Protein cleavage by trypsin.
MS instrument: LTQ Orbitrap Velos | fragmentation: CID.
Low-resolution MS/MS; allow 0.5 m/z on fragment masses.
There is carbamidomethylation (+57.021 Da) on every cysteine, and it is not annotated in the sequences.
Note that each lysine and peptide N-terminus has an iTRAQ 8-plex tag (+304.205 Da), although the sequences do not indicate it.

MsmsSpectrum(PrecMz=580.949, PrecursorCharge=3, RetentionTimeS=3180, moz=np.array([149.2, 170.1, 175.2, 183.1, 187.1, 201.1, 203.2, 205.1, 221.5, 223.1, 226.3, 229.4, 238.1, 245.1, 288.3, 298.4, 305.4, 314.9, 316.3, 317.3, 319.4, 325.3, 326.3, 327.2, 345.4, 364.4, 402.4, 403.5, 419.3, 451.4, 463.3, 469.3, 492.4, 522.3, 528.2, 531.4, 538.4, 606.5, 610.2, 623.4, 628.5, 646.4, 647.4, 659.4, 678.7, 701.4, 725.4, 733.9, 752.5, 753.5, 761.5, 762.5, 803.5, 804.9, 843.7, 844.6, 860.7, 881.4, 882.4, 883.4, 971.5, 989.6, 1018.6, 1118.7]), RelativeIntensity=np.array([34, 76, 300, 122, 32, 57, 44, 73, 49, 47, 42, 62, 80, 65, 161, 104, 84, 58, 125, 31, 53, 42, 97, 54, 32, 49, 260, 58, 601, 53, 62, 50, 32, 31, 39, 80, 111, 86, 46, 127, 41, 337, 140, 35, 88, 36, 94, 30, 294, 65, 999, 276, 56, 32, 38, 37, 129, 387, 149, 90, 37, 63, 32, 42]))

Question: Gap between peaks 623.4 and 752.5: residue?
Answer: The two peaks differ by 129.1; this matches glutamate (E), residue mass 129.0.

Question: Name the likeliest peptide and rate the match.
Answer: NFGEEVDDENLR (prob. 99%)

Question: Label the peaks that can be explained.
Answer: 175.2: y1 | 288.3: y2 | 402.4: y3 | 403.5: y3 isotope | 419.3: b1 | 531.4: y4 | 538.4: a2 | 623.4: b3 | 646.4: y5 | 647.4: y5 isotope | 752.5: b4 | 753.5: b4 isotope | 761.5: y6 | 762.5: y6 isotope | 881.4: b5 | 882.4: b5 isotope | 971.5: y8-H2O | 989.6: y8 | 1118.7: y9

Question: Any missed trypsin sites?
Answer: None.

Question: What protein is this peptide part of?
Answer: Polyadenylate-binding protein (Pabpc4, G3V9N0, Rattus norvegicus), residues 197 to 208 (shared; other genes: 1).